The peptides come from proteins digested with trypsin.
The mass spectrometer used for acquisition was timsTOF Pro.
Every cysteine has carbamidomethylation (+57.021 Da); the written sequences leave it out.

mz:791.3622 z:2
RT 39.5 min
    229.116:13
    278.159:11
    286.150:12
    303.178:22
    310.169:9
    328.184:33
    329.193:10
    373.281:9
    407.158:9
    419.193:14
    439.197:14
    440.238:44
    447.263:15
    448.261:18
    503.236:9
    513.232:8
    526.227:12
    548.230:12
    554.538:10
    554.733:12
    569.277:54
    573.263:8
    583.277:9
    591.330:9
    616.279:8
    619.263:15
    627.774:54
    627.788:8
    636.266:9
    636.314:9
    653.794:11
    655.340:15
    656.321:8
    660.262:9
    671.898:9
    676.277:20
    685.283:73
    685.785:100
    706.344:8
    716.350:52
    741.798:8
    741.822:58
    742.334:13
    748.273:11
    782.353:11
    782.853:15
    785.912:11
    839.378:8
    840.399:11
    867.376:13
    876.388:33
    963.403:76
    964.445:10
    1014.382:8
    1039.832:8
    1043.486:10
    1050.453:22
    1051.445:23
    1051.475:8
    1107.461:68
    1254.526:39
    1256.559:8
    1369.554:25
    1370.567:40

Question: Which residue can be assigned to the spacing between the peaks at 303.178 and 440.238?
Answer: The separation is 137.060, consistent with histidine (H) at residue mass 137.059.

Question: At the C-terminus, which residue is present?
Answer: R, that is, arginine.

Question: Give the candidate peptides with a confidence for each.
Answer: VIDFGSSCFEHQR
Confidence: secure, 99%

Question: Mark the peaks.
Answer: 303.18 -> y2, 440.24 -> y3, 569.28 -> y4, 716.35 -> y5, 876.39 -> y6, 963.40 -> y7, 1050.45 -> y8, 1107.46 -> y9, 1254.53 -> y10, 627.77 -> y10++, 1369.55 -> y11, 685.28 -> y11++, 741.82 -> y12++, 328.18 -> b3, 706.34 -> b7, 286.15 -> y2-NH3, 619.26 -> y10-NH3++, 676.28 -> y11-H2O++, 782.35 -> precursor-H2O++, 782.85 -> precursor-NH3++, 229.12 -> internal-ID, 407.16 -> internal-DFGS, 685.79 -> y11++ isotope, 1370.57 -> y11 isotope

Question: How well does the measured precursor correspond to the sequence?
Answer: Theoretical m/z = 791.3594, thus error = +3.6 ppm.

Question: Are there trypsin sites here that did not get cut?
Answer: No, none.

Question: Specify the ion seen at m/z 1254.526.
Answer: Ion y10 is the peak at m/z 1254.526: the last 10 residues (FGSSCFEHQR), charge 1+.